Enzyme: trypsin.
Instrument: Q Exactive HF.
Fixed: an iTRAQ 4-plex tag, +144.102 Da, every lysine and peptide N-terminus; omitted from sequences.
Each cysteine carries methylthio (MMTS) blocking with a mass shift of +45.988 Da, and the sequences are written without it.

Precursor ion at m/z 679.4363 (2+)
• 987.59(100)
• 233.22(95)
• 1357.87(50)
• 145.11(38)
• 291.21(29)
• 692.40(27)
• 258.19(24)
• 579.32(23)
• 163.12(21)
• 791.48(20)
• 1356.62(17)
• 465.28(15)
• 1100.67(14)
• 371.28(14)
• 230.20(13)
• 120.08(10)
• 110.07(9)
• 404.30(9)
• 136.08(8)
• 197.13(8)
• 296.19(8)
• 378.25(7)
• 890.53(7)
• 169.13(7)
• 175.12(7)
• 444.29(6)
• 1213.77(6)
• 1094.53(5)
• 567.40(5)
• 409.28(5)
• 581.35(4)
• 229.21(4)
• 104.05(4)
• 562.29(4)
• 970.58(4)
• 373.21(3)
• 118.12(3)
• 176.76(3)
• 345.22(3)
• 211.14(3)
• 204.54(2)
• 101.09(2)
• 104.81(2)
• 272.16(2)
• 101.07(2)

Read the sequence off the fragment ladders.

With m/z 679.4363 and charge 2+, the precursor has a neutral mass of 1356.858 Da.

For the y series, read from the C-terminus and start from water plus a proton (19.018):
y1 291.21: +272.19 = K(+144.10)
y2 378.25: +87.04 = S
y3 465.28: +87.03 = S
y4 579.32: +114.04 = N
y5 692.40: +113.08 = L/I
y6 791.48: +99.08 = V
y7 890.53: +99.05 = V
y8 987.59: +97.06 = P
y9 1100.67: +113.08 = L/I
End of the y ladder to MH+: 257.20 = L/I with the terminal +144.10

Here is the b series, read from the N-terminus and starting from a proton (1.007):
b1 258.19: +257.18 = L/I with the terminal +144.10
b2 371.28: +113.09 = L/I
b4 567.40: +196.12 = possibly P + V (order not shown)

LLPVVINSSK matches; calculated mass 1356.858 Da. The masses do not tell L from I, so that choice is not read from the ladders.

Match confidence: firm
Assignments:
987.59	y8
1357.87	prec
145.11	whole tag
291.21	y1
692.40	y5
258.19	b1
579.32	y4
791.48	y6
465.28	y3
1100.67	y9
371.28	b2
230.20	a1
197.13	int PV
296.19	int PVV
378.25	y2
890.53	y7
169.13	int PV-CO
567.40	b4
409.28	int LPVV
562.29	y4-NH3
211.14	int LP